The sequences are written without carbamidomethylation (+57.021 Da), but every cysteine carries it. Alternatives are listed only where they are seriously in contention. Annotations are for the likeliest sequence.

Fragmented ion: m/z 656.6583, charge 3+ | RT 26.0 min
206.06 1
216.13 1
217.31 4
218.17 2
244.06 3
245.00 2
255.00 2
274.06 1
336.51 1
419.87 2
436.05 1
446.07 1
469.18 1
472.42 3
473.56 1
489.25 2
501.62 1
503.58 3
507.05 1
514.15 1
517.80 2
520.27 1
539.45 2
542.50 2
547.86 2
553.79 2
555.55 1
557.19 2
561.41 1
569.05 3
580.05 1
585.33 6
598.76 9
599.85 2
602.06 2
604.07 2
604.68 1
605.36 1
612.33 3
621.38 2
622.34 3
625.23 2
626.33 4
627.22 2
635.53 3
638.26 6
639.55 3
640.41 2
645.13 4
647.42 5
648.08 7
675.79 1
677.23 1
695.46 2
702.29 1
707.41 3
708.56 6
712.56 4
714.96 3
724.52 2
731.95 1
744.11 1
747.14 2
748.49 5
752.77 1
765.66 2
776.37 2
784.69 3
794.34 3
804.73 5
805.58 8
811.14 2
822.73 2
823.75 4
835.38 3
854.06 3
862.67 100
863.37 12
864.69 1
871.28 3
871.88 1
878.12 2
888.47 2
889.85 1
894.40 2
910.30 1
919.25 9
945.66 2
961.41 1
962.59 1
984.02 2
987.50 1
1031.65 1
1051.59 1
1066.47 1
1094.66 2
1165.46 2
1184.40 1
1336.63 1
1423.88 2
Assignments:
y5: 647.42
y12²⁺: 712.56
y16²⁺: 919.25
b10²⁺: 553.79
b16-H2O²⁺: 888.47
y15²⁺ or y7: 862.67
ID: MIDGQSFEVVSQSEKQR
Conf.: almost certain
PTMs: none; Formula: C82H134N24O30S; Calculated monoisotopic mass: 1966.9418 Da; Intensity explained: 35%; Bond coverage: 4 of 16; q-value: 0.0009; Protein: Transcriptional attenuator, cell envelope-related, LytR family (lp_1000, F9UMI5); Protein positions: 305-321; Protein's organism: Lactiplantibacillus plantarum; Neutral mass: 1966.953 Da; Order taken from the database: I2-Q5, S6-V10, S11-Q12, S13-R17

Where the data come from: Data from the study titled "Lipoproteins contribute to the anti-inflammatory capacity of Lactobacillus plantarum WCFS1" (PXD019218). The sample derives from Lactiplantibacillus plantarum WCFS1. The sample: strain: WCFS1; material: culture supernatant proteins; medium: chemically defined medium; extract: TCA precipitation, SDS-PAGE gel slices; genotype: lgt deletion mutant; fraction: gel slice 5. Proteins were proteolysed with trypsin. The fragmentation method was CID, and the measurements were made on LTQ Orbitrap. Fragment masses are of low resolution, good to about 0.5 m/z.